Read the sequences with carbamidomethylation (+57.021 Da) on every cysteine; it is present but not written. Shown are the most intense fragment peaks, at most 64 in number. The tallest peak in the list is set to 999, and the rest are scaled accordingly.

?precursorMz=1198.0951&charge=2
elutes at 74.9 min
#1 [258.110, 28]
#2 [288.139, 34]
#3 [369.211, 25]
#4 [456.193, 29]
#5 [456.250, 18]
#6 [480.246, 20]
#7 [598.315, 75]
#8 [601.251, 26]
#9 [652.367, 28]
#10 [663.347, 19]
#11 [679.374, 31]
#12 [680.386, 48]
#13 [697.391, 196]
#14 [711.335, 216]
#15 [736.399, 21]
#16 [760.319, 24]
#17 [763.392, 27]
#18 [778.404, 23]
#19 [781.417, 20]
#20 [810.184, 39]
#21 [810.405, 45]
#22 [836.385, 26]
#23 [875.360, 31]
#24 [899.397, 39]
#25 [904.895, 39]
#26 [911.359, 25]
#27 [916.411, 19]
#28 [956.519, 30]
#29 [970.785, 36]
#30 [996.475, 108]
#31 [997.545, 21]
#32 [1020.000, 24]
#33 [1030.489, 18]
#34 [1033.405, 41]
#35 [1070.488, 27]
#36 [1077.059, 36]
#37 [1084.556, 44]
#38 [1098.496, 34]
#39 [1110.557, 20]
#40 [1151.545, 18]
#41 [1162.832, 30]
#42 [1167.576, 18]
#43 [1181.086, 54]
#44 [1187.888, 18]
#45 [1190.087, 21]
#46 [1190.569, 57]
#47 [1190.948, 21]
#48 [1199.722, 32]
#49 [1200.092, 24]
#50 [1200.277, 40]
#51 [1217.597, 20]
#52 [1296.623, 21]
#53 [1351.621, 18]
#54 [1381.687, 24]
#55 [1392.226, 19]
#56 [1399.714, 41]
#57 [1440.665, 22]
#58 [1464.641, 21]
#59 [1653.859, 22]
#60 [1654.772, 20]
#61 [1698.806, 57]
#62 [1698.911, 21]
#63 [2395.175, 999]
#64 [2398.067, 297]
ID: EVIQQVTGTDTNIWVGGYDATK
ID confidence: 90%
Other possibilities: none close
Monoisotopic mass: 2394.1703 Da
Precursor mass error: +2.2 ppm
Explained intensity: 21%
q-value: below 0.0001
Protein: Galactose-specific lectin nattectin-like (LOC118496539, A0A8D0DEG4)
Position in protein: 85-106
Measured neutral mass: 2394.176 Da
Order not fixed by the main ion series: E1-V6, T7-T9, D10-I13, G16-K22
What each peak is:
y7+ 711.335
y8+ 810.405
y9+ 996.475
y16+ 1698.806
b6+ 697.391
b9+ 956.519
b13+ 1399.714
b6-H2O+ 679.374
b7-NH3+ 781.417

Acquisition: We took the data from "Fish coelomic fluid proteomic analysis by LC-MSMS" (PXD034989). The study characterises the proteome of rainbow trout coelomic fluid and looks for proteins that explain why salmonid eggs stay viable after ovulation. Coelomic fluid from three salmonid species was compared with ovarian fluid from non-salmonid fishes. Rainbow trout coelomic fluid was also fractionated by gel filtration and anion exchange, and the fractions that preserved egg viability were analysed. Digest: trypsin. Instrument = timsTOF Pro.